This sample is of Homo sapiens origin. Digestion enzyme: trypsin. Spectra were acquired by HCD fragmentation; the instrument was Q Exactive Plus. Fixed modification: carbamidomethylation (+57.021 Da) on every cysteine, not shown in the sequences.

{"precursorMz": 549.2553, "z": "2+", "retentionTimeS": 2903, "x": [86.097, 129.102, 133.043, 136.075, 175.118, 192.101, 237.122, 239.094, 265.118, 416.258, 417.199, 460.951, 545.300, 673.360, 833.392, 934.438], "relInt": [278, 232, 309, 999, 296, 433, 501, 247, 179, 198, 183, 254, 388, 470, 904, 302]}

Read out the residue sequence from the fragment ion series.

Precursor record: m/z 549.2553 | charge 2+ | neutral mass 1096.496 Da.

From a start of water plus a proton (19.018), the y ions read from the C-terminal end:
y1 175.118: +156.100 = R
y3 416.258: +241.140 = tentatively L/I + Q, order unknown
y4 545.300: +129.042 = E
y5 673.360: +128.060 = Q
y6 833.392: +160.032 = C(+57.02)
y7 934.438: +101.046 = T
MH+ - last y ion: 163.07 = Y

From these steps alone: YTCQE<gap 241.140>R.

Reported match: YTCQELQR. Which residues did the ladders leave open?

LQ weighs 241.143, for the gap of 241.140.
The whole peptide comes to 1096.497 Da, against 1096.496 measured.

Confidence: 0.99
Peak assignments:
immonium L/I: 86.097
immonium C(cam): 133.043
immonium Y: 136.075
y1: 175.118
a2: 237.122
b2: 265.118
y3: 416.258
y6^2: 417.199
y4: 545.300
y5: 673.360
y6: 833.392
y7: 934.438